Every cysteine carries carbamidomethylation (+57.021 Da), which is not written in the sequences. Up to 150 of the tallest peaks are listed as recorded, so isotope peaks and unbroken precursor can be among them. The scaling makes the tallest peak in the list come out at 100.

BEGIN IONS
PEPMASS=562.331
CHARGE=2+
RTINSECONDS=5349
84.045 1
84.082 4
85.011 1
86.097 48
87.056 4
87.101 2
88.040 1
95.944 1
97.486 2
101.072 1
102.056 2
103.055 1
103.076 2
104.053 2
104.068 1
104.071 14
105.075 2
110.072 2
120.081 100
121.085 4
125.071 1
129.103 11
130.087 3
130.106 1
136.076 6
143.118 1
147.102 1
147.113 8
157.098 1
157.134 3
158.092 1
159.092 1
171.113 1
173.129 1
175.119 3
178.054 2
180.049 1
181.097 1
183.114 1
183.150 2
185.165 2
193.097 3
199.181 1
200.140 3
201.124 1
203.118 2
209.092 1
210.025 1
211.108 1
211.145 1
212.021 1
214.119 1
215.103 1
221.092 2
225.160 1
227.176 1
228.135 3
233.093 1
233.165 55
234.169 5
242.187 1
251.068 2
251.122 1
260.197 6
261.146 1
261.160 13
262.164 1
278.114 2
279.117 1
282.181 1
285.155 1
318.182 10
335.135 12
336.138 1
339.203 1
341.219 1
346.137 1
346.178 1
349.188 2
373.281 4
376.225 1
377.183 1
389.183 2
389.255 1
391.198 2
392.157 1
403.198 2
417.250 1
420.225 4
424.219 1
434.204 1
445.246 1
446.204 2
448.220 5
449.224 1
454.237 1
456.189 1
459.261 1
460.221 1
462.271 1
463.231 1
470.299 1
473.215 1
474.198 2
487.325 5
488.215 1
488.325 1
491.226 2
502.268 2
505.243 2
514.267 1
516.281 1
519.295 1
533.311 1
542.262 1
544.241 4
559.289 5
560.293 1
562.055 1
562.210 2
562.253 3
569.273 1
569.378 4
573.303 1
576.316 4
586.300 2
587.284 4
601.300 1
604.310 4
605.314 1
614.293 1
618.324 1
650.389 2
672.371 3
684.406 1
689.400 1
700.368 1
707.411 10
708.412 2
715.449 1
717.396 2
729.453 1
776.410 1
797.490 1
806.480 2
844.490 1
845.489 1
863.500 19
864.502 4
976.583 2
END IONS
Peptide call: FLGVGYNILK (very strong, 99%)
Mods: none
Formula: C55H86N12O13
Calculated monoisotopic mass: 1122.6437 Da
Bond coverage: 9 of 9
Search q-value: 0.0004
Order not shown by the fragments: none
Peaks accounted for: 147.113 is y1, 260.197 is y2, 373.281 is y3, 487.325 is y4, 650.389 is y5, 707.411 is y6, 806.480 is y7, 863.500 is y8, 976.583 is y9, 261.160 is b2, 318.182 is b3, 417.250 is b4, 129.103 is y1-18, 130.087 is y1-17, 242.187 is y2-18, 470.299 is y4-17, 233.165 is a2, 389.255 is a4, 143.118 is int(LG-28), 157.098 is int(GV), 171.113 is int(LG), 193.097 is int(GY-28), 199.181 is int(IL-28), 200.140 is int(NI-28), 214.119 is int(GVG), 221.092 is int(GY), 227.176 is int(IL), 228.135 is int(NI), 278.114 is int(YN), 335.135 is int(GYN), 341.219 is int(NIL), 377.183 is int(GVGY), 391.198 is int(YNI), 434.204 is int(VGYN), 448.220 is int(GYNI), 84.082 is imm(K-17), 86.097 is imm(L/I), 87.056 is imm(N), 120.081 is imm(F), 136.076 is imm(Y), 87.101 is imm(L/I) isotope, 121.085 is imm(F) isotope, 130.106 is y1-18 isotope, 234.169 is a2 isotope, 262.164 is b2 isotope, 279.117 is int(YN) isotope, 336.138 is int(GYN) isotope, 449.224 is int(GYNI) isotope, 488.325 is y4 isotope, 708.412 is y6 isotope, 864.502 is y8 isotope

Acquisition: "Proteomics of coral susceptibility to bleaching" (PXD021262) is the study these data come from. Sample details: organism: Montipora capitata; material: coral tissue and skeletal matrix. The protease here was trypsin. Acquired on Q Exactive with HCD.